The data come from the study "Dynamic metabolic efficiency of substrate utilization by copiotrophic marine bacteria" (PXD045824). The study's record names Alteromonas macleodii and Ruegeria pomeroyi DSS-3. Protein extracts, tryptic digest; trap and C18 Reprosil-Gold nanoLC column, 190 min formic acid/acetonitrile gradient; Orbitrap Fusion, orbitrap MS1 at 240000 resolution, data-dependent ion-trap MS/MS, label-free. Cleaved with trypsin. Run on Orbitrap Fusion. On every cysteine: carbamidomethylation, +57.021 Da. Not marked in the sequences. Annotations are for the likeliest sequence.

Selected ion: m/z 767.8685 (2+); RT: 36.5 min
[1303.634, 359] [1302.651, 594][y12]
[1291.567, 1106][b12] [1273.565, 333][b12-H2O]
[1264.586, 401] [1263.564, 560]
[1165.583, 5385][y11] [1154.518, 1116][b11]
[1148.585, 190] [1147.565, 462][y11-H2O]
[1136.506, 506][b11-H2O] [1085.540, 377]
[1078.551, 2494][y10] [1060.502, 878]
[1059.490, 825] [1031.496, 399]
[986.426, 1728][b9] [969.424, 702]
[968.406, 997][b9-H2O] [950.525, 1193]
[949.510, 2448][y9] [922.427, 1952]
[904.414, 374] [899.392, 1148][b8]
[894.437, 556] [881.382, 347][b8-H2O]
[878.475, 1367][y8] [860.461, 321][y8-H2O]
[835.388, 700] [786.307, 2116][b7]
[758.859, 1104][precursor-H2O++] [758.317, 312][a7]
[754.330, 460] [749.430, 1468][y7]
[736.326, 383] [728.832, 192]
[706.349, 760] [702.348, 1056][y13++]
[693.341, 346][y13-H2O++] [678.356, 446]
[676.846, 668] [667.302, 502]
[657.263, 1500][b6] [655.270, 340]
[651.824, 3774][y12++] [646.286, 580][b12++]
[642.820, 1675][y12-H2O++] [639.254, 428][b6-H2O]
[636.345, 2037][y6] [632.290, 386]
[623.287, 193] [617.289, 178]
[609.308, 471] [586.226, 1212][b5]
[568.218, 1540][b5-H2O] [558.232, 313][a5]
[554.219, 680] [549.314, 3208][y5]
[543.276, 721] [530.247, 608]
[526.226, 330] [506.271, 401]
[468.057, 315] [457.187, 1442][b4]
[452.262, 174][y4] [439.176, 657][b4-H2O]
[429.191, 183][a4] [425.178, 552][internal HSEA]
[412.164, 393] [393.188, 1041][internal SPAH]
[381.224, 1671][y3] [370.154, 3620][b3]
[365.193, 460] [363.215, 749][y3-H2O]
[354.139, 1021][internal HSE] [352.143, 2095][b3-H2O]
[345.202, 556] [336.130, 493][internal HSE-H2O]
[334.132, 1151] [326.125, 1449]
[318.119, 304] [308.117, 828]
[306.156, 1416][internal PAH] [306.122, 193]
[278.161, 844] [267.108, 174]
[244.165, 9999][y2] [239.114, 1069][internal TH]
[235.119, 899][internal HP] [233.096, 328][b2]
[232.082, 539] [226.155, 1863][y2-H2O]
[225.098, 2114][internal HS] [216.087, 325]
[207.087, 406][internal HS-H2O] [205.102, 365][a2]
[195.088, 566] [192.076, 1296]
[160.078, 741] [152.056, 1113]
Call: MTHSEAELSPAHPK
Posterior probability: 0.99
PTMs: none | Theoretical neutral mass: 1533.7246 Da | Precursor error: -1.4 ppm | Share of listed intensity explained: 73% | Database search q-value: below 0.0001 | Taxon: Ruegeria pomeroyi | Order not fixed by the main ion series: P13-K14